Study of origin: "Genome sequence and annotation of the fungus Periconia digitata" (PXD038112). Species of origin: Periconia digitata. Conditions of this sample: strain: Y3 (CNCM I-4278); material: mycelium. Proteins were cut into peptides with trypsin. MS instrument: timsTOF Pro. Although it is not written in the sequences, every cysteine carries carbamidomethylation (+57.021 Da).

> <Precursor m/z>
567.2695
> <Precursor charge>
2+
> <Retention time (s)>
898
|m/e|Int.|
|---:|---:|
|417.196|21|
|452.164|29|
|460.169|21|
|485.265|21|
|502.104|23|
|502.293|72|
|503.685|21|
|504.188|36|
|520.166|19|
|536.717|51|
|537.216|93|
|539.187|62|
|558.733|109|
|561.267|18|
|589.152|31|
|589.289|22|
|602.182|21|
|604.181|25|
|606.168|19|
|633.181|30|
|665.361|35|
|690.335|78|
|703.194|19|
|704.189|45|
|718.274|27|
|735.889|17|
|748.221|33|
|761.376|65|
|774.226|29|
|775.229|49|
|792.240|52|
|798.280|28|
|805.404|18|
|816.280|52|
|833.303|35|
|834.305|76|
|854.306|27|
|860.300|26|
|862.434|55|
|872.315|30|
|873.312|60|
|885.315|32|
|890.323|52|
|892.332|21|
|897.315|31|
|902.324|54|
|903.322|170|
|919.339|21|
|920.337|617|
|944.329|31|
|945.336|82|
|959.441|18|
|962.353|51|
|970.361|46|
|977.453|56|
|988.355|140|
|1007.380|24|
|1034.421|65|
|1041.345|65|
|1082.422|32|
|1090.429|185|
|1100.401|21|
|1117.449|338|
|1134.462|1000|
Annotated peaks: 589.289 y5+; 690.335 y6+; 761.376 y7+; 862.434 y8+; 959.441 b10+; 977.453 y9+
Call: GVDTATDDLAR
Posterior probability: 90%
Error: -10.2 ppm | Explained intensity: 6% | Cleavages seen: 6 of 10 | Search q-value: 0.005 | Protein's organism: Periconia digitata